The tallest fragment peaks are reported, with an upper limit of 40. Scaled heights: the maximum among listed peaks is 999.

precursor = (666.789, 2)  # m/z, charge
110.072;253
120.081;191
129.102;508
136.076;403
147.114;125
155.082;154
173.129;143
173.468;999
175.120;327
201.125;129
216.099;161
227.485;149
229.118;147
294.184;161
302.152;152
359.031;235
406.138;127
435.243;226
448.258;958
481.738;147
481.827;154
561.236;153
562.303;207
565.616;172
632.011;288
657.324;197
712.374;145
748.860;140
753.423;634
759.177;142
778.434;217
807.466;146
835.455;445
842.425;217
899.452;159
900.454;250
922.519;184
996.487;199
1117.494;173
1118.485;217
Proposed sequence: SGAGC(cm)GPFYLM(ox)R, 90%
Modified residues: carboxymethylation on C5 and oxidation on M11 | Formula: C57H85N15O18S2 | Monoisotopic mass: 1331.5638 Da | Bond coverage: 5 of 11 | Source protein: Mediator of RNA polymerase II transcription subunit 19 (MED19, A0JLT2) | Position in protein: 58-69 | Neutral mass: 1331.563 Da
Fragment ions:
  175.120 y1
  435.243 y3
  842.425 y6
  899.452 y7
  1117.494 y9
  216.099 b3
  778.434 y6-CH4SO
  835.455 y7-CH4SO
  120.081 immonium F
  136.076 immonium Y

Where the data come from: Origin (species): Homo sapiens. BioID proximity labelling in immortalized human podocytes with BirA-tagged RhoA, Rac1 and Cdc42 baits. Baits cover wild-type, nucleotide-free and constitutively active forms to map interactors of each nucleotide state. Sample conditions: material: immortalized podocytes, streptavidin pulldown; treatment: BioID bait Rac1; genotype: wild type. For digestion, trypsin was used. Note that the instrument was Orbitrap Fusion.